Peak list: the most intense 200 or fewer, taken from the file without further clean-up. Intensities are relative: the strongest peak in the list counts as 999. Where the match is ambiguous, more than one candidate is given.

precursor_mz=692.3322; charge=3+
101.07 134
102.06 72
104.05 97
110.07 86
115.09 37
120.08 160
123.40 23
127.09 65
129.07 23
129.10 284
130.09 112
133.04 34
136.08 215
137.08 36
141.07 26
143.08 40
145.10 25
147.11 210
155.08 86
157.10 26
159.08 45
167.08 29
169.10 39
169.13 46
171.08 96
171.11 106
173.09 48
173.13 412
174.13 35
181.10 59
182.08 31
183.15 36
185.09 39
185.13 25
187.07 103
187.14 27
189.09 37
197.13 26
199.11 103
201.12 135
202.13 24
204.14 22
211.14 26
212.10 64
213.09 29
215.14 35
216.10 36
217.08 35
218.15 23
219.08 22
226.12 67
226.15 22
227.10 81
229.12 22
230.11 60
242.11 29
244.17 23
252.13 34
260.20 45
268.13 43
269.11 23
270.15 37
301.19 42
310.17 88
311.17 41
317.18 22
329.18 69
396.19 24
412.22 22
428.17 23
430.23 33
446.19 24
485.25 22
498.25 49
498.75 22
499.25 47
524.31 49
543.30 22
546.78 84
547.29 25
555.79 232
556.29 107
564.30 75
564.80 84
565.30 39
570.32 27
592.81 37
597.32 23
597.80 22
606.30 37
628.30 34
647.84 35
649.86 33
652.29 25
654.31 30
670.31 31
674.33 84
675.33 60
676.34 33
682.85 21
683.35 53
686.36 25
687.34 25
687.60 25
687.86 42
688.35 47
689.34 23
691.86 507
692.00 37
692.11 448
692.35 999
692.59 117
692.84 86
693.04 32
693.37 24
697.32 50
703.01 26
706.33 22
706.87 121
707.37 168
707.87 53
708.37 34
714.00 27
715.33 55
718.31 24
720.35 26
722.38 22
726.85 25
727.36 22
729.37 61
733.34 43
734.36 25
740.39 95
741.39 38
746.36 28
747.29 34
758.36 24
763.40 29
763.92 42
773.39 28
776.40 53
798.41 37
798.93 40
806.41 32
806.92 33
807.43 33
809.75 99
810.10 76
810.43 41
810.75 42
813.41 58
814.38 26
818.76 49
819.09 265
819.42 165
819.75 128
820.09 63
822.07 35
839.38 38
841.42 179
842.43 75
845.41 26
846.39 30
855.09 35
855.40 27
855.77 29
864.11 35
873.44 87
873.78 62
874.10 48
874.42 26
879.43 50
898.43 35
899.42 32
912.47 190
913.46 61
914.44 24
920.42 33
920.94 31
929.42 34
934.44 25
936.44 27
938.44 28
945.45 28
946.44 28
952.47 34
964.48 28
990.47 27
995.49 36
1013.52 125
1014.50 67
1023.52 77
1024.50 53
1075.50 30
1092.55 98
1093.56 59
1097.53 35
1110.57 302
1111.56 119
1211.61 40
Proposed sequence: TVQTSESMTPTATSETYLK (prob. 99%)
Mods: none; Formula: C87H143N21O35S; Theoretical neutral mass: 2073.9776 Da; Cleavages seen: 13 of 18; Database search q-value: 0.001; Protein match: AFG1-like ATPase (AFG1L, Q8WV93); Termini: one end was not made by the enzyme
Fragment annotation:
- immonium Q, 101.07
- immonium E, 102.06
- immonium M, 104.05
- y1-H2O, 129.10
- y1-NH3, 130.09
- immonium Y, 136.08
- immonium Y M+1, 137.08
- y1, 147.11
- a2, 173.13
- a2 M+1, 174.13
- b2, 201.12
- b2 M+1, 202.13
- int(PTA-H2O), 252.13
- y2, 260.20
- int(PTA), 270.15
- a3, 301.19
- b3-H2O, 311.17
- b3, 329.18
- b4-H2O, 412.22
- b4, 430.23
- y9-H2O^2, 498.25
- y9-H2O^2 M+1, 498.75
- y4, 524.31
- y10-H2O^2, 546.78
- y10-H2O^2 M+1, 547.29
- y10^2, 555.79
- y10^2 M+1, 556.29
- y11-NH3^2, 597.80
- y11^2, 606.30
- b6-H2O, 628.30
- y13-H2O^2, 706.33
- b7-H2O, 715.33
- y6-H2O, 722.38
- b7, 733.34
- y6, 740.39
- y6 M+1, 741.39
- y15-H2O^2, 814.38
- y7, 841.42
- y7 M+1, 842.43
- y8, 912.47
- y17-NH3^2, 929.42
- y9-H2O, 995.49
- y9, 1013.52
- y10-H2O, 1092.55
- y10-H2O M+1, 1093.56
- y10, 1110.57
- y10 M+1, 1111.56
- y11, 1211.61

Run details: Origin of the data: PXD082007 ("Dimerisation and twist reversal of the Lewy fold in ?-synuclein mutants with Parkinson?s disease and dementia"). Origin (species): Homo sapiens. Recorded for this sample: material: brain; extract: sarkosyl-insoluble fraction; method: label-free LC-MS/MS, Q Exactive Plus. Proteins were cut into peptides with trypsin. The spectra were recorded with HCD fragmentation.